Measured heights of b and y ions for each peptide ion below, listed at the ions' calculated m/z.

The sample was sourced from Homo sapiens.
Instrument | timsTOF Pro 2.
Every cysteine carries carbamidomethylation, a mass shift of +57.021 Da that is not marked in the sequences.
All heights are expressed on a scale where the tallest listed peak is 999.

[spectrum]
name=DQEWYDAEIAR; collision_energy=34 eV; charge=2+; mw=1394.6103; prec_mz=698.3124
(244.093, 425) b2
(246.156, 301) y2
(359.240, 642) y3
(373.135, 654) b3
(488.283, 225) y4
(559.215, 417) b4
(559.320, 229) y5
(674.347, 879) y6
(722.278, 261) b5
(837.305, 160) b6
(837.410, 999) y7
(908.342, 217) b7
(1023.489, 646) y8
(1037.385, 152) b8
(1150.469, 361) b9
(1152.532, 473) y9

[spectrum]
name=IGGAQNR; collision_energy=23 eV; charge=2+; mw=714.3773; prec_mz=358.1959
(289.162, 41) y2
(417.220, 53) y3
(488.258, 38) y4
(541.273, 38) b6
(545.279, 142) y5
(602.300, 999) y6

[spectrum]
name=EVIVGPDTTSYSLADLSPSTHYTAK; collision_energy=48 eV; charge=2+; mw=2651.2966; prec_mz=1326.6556
(441.271, 999) b4
(498.292, 557) b5
(710.372, 942) b7
(720.367, 599) y6
(904.452, 585) y8
(991.484, 771) y9
(1104.568, 628) y10

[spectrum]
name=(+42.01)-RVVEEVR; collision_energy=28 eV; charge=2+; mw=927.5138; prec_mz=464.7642
(274.187, 134) y2
(403.230, 432) y3
(526.298, 74) b4
(631.341, 999) y5
(655.341, 160) b5
(730.409, 457) y6
(754.409, 102) b6

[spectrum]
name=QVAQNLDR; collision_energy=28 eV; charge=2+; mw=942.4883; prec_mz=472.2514
(228.134, 267) b2
(299.171, 520) b3
(403.230, 267) y3
(427.230, 202) b4
(517.273, 544) y4
(541.273, 188) b5
(645.331, 999) y5
(815.437, 422) y7

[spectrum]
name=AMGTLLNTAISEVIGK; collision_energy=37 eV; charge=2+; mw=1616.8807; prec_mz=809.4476
(260.106, 480) b3
(317.218, 586) y3
(361.154, 605) b4
(416.287, 999) y4
(474.238, 509) b5
(545.329, 106) y5
(587.322, 778) b6
(632.361, 932) y6
(701.365, 442) b7
(745.445, 855) y7
(802.413, 538) b8
(816.483, 355) y8
(873.450, 269) b9
(917.530, 941) y9
(986.534, 221) b10
(1031.573, 845) y10
(1144.657, 567) y11
(1202.609, 519) b12
(1257.741, 432) y12
(1358.789, 509) y13
(1414.761, 221) b14
(1415.810, 106) y14